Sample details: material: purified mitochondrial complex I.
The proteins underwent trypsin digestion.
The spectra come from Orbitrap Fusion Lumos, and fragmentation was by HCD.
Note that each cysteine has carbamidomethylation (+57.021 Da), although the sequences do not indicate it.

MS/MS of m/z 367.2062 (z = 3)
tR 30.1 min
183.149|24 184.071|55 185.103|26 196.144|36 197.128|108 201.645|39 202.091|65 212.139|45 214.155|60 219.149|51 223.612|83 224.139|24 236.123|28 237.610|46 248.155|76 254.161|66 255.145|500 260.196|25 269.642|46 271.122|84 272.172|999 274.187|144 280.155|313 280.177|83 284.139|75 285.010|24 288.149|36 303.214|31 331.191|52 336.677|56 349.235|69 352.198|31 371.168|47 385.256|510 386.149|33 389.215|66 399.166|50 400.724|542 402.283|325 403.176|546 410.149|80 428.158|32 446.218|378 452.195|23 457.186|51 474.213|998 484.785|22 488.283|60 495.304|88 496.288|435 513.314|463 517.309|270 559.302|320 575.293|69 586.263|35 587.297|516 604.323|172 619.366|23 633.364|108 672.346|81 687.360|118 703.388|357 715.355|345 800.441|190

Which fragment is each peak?
y2 (272.172); y3 (385.256); y4 (513.314); y8²⁺ (484.785); b2 (288.149); b3 (403.176); b3²⁺ (202.091); b4 (474.213); b4²⁺ (237.610); b5 (587.297); b6 (715.355); y2-H2O (254.161); y2-NH3 (255.145); y4-H2O (495.304); y4-NH3 (496.288); b2-NH3 (271.122); b3-NH3 (386.149); b4-NH3 (457.186); a4 (446.218); a5 (559.302); a6 (687.360)

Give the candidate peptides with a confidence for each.
MRDALQIPR
Confidence: 0.99
Next best: -
Likely also present: GSGVPWDVRK, 3+, precursor 367.53. Ions: y2 (303.214); y3 (402.283); y4 (517.309); y5 (703.388); y6 (800.441)